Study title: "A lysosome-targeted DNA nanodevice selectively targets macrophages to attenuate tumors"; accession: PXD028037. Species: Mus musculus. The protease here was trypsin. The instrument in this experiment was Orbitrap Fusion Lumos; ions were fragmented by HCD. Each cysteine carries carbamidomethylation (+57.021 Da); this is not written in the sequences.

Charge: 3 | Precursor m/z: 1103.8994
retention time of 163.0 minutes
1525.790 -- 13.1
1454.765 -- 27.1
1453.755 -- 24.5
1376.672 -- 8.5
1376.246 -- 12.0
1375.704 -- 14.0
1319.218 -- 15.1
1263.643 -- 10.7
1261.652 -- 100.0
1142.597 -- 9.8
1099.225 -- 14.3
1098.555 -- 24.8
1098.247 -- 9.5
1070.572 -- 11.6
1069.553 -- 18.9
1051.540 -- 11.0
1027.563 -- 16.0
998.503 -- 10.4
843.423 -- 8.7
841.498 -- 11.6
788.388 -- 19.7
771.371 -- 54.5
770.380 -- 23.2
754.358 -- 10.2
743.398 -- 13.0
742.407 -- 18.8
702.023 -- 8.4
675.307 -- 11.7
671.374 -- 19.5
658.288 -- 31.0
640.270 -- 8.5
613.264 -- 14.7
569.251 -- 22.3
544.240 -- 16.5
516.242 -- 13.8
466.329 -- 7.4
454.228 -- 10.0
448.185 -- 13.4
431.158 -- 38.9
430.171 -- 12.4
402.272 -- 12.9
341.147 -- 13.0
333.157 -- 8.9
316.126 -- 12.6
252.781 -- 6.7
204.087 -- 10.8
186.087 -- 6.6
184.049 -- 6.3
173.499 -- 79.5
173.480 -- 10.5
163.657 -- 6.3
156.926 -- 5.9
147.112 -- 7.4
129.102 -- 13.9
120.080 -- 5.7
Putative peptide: QGFDLNIPGGEIDTSLKAPDVDVSVAGPDAALK [fairly confident]
Elemental formula: C145H233N37O51
Monoisotopic mass: 3308.6776 Da
Protein: AHNAK nucleoprotein (Ahnak, E9Q616)
Protein positions: 4820-4852
Measured neutral mass: 3308.676 Da
Fragment annotation:
1525.790 -- 13.1 [none]
1454.765 -- 27.1 [y(15) M+1]
1453.755 -- 24.5 [y(15)]
1376.672 -- 8.5 [none]
1376.246 -- 12.0 [none]
1375.704 -- 14.0 [none]
1319.218 -- 15.1 [none]
1263.643 -- 10.7 [none]
1261.652 -- 100.0 [y(26)(2+)]
1142.597 -- 9.8 [y(12)]
1099.225 -- 14.3 [none]
1098.555 -- 24.8 [none]
1098.247 -- 9.5 [none]
1070.572 -- 11.6 [none]
1069.553 -- 18.9 [none]
1051.540 -- 11.0 [none]
1027.563 -- 16.0 [y(11)]
998.503 -- 10.4 [none]
843.423 -- 8.7 [none]
841.498 -- 11.6 [none]
788.388 -- 19.7 [b(7)]
771.371 -- 54.5 [b(7)-17]
770.380 -- 23.2 [b(7)-18]
754.358 -- 10.2 [none]
743.398 -- 13.0 [none]
742.407 -- 18.8 [y(8)]
702.023 -- 8.4 [none]
675.307 -- 11.7 [b(6)]
671.374 -- 19.5 [y(7)]
658.288 -- 31.0 [b(6)-17]
640.270 -- 8.5 [none]
613.264 -- 14.7 [none]
569.251 -- 22.3 [internal PGGEID]
544.240 -- 16.5 [b(5)-17]
516.242 -- 13.8 [none]
466.329 -- 7.4 [none]
454.228 -- 10.0 [internal PGGEI]
448.185 -- 13.4 [b(4)]
431.158 -- 38.9 [b(4)-17]
430.171 -- 12.4 [b(4)-18]
402.272 -- 12.9 [y(4)]
341.147 -- 13.0 [internal PGGE]
333.157 -- 8.9 [b(3)]
316.126 -- 12.6 [b(3)-17]
252.781 -- 6.7 [none]
204.087 -- 10.8 [none]
186.087 -- 6.6 [b(2)]
184.049 -- 6.3 [none]
173.499 -- 79.5 [none]
173.480 -- 10.5 [none]
163.657 -- 6.3 [none]
156.926 -- 5.9 [none]
147.112 -- 7.4 [y(1)]
129.102 -- 13.9 [y(1)-18]
120.080 -- 5.7 [imm. F]